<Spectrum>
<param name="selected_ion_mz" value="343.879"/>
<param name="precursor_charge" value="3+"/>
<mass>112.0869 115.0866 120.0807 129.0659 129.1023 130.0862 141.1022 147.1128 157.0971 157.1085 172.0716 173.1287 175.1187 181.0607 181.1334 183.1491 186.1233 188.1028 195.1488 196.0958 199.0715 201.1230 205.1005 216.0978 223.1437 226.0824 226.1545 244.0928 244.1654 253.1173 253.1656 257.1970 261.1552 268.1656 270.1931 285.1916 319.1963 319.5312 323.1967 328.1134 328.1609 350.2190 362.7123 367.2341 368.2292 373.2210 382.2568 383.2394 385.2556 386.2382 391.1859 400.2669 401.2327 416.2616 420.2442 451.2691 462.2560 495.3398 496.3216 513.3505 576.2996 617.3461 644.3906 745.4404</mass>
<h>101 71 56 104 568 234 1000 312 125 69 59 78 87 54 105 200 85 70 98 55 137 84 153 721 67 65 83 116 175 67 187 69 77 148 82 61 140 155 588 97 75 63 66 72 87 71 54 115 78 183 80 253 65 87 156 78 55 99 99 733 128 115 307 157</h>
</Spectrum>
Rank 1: K[Carbamidomethyl]VTMLRPK (low, 55%); or [Carbamidomethyl]-KVTMLRPK (very low, 15%)
Marked peaks for the first candidate:
513.3505	y4
129.1023	y1-H2O
147.1128	y1
644.3906	y5
400.2669	y3
130.0862	y1-NH3
386.2382	b3
244.1654	y2
745.4404	y6
268.1656	b2-NH3
383.2394	y3-NH3
112.0869	imm(R-NH3)
495.3398	y4-H2O
496.3216	y4-NH3
368.2292	b3-H2O
226.1545	y2-H2O
373.2210	y6^2+
257.1970	a2
401.2327	internal MLR
285.1916	b2
382.2568	y3-H2O

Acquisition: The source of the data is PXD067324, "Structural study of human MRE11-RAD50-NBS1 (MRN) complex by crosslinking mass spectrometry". The origin of the sample is Homo sapiens. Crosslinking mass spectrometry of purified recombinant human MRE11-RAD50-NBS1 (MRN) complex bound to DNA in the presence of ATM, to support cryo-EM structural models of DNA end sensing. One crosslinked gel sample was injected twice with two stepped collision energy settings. The proteins were cleaved with trypsin. Instrument for these spectra: Orbitrap Exploris 480. Fragment m/z values are singly charged equivalents where a charge could be assigned, and as recorded otherwise.